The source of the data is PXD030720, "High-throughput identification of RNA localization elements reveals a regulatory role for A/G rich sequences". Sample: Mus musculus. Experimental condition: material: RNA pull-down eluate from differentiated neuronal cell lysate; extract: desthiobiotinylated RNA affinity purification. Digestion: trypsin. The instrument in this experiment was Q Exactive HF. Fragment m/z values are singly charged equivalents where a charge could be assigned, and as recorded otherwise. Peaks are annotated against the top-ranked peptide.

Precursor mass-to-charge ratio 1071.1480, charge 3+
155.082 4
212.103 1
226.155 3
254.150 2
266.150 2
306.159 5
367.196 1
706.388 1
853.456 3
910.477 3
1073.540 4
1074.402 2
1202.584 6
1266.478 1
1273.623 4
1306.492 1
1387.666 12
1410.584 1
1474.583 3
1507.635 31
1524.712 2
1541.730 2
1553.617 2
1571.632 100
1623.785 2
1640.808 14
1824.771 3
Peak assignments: y2 +MR 306.159; y10 1074.402; y12 +TM 1306.492; y14 +PA 1474.583; y15 +P 1571.632; y18 +PGV 1824.771; b10 853.456; b11 +G 910.477; b12 +Y 1073.540; b13 +E 1202.584; b14 +A 1273.623; b15 +N 1387.666; b17 +PG 1541.730; b18 +V 1640.808; y14-CH4SO 1410.584; y15-CH4SO 1507.635; y15-H2O 1553.617; b17-NH3 1524.712; b18-NH3 1623.785; int PG 155.082; int NP 212.103; int PGV 254.150; int PPA 266.150; int PPAT 367.196
Potential peptides:
  FPPLGGGGGIGYEANPGVPPATMSGSM[Oxidation]MGSDMR - 45%
  FPPLGGGGGIGYEANPGVPPATMSGSMM[Oxidation]GSDMR - 45%
Protein's organism: Mus musculus